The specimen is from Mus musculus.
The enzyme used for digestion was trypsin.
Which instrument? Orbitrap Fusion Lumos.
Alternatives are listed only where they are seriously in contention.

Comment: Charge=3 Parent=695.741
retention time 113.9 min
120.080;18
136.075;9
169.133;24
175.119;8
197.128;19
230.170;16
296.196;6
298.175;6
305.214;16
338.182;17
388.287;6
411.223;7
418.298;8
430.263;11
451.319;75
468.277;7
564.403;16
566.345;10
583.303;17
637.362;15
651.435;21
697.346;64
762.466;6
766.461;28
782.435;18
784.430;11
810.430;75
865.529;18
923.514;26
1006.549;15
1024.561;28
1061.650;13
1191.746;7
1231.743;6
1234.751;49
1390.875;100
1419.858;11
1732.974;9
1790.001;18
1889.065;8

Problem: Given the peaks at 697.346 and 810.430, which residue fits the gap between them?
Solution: Difference 113.084, in line with leucine or isoleucine (L/I) (residue mass 113.084).

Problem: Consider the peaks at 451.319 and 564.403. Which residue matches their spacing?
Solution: A difference of 113.084 is observed; it matches leucine or isoleucine (L/I), residue mass 113.084.

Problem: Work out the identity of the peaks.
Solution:
- y1+ +K(+304.21), 451.319
- y2+ +L, 564.403
- y3+ +S, 651.435
- y4+ +D, 766.461
- y5+ +V, 865.529
- y7+ +PV, 1061.650
- b1+ +(+304.21)-Y, 468.277
- b2+ +D, 583.303
- b3+ +N, 697.346
- b4+ +L, 810.430
- b5+ +I, 923.514
- b6+ +T, 1024.561
- b6-H2O+, 1006.549
- a4+, 782.435
- int(PV-CO), 169.133
- int(PV), 197.128
- int(PVV), 296.196
- int(TPV), 298.175
- int(PVVD), 411.223
- imm. Y, 136.075
- whole tag, 305.214

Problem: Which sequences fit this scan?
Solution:
#1 (+304.21)-YDNLITPVVDSLK(+304.21) - 99%

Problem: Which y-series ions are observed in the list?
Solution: y1, y2, y3, y4, y5 and y7.